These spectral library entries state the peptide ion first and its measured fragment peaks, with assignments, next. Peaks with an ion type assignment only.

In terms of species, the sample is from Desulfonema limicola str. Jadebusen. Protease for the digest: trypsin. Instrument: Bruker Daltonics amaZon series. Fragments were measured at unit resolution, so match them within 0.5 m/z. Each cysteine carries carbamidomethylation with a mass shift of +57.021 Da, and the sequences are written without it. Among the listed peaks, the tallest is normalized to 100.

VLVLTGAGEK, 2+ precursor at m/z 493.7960
185.09 | 40 a2
213.11 | 39 b2
312.23 | 41 b3
387.81 | 27 y8++
397.24 | 11 a4
425.37 | 26 b4
461.37 | 58 y5
484.95 | 57 prec-H2O++
508.49 | 12 b5-H2O
526.47 | 23 b5
527.61 | 3 b5 iso1
562.43 | 67 y6
583.28 | 6 b6
657.41 | 5 y7-H2O
675.47 | 52 y7
756.61 | 4 y8-H2O
774.64 | 100 y8
840.75 | 8 b9
Confidence: very strong, 99%

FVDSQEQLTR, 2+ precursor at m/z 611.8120
247.16 | 6 b2
276.25 | 6 y2
362.21 | 10 b3
517.49 | 8 y4
577.41 | 13 b5
603.11 | 100 prec-H2O++
646.57 | 50 y5
834.28 | 23 b7
947.49 | 10 b8
976.55 | 33 y8
Confidence: very strong, 99%

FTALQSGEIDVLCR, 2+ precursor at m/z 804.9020
335.30 | 20 y2
405.38 | 26 a4
448.35 | 48 y3
533.41 | 17 a5
547.54 | 33 y4
561.63 | 18 b5
662.47 | 84 y5
680.82 | 33 y12++
775.61 | 100 y6
816.50 | 16 b8-H2O
834.58 | 36 b8
904.69 | 27 y7
929.61 | 24 b9-H2O
947.62 | 29 b9
961.51 | 50 y8
1048.68 | 39 y9
1143.83 | 19 b11-H2O
1159.67 | 68 y10-NH3
1176.76 | 36 y10
1274.74 | 25 b12
Confidence: very strong, 99%